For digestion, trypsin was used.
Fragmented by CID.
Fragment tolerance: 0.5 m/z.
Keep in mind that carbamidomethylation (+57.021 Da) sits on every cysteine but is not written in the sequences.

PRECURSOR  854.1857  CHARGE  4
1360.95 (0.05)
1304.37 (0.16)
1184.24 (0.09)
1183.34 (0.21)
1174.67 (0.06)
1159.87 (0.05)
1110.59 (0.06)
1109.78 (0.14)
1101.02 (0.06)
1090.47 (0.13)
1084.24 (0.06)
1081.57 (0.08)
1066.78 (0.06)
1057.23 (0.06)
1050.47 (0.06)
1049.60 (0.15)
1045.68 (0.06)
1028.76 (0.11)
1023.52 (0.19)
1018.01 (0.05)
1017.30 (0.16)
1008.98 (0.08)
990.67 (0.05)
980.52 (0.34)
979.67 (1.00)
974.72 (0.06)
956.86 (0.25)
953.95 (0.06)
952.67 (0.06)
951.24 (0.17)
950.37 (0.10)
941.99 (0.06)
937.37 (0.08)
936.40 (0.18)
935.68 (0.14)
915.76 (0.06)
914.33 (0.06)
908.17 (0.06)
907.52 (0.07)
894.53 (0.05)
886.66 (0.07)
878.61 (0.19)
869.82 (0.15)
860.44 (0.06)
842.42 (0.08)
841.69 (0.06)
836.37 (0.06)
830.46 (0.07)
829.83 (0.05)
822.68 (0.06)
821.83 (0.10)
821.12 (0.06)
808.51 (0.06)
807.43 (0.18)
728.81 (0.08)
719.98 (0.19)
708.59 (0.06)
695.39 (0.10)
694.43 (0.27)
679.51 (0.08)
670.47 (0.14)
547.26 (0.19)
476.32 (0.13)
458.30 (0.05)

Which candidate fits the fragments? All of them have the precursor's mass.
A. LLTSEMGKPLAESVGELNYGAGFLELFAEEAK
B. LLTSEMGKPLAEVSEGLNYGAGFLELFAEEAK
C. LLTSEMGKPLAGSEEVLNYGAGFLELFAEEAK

A, i.e. LLTSEMGKPLAESVGELNYGAGFLELFAEEAK.

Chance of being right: 99%
Identified fragments:
476.32: y4
547.26: y5
694.43: y6
807.43: y7
936.40: y8
1049.60: y9
886.66: y16(2+)
951.24: y17(2+)
979.67: y18(2+)
860.44: b8
679.51: b13(2+)
821.83: b16(2+)
878.61: b17(2+)
935.68: b18(2+)
1017.30: b19(2+)
1045.68: b20(2+)
1109.78: b22(2+)
1183.34: b23(2+)
1304.37: b25(2+)
1360.95: b26(2+)
458.30: y4-H2O
941.99: y17-H2O(2+)
842.42: b8-H2O
695.39: y6 iso1
808.51: y7 iso1
937.37: y8 iso1
1050.47: y9 iso1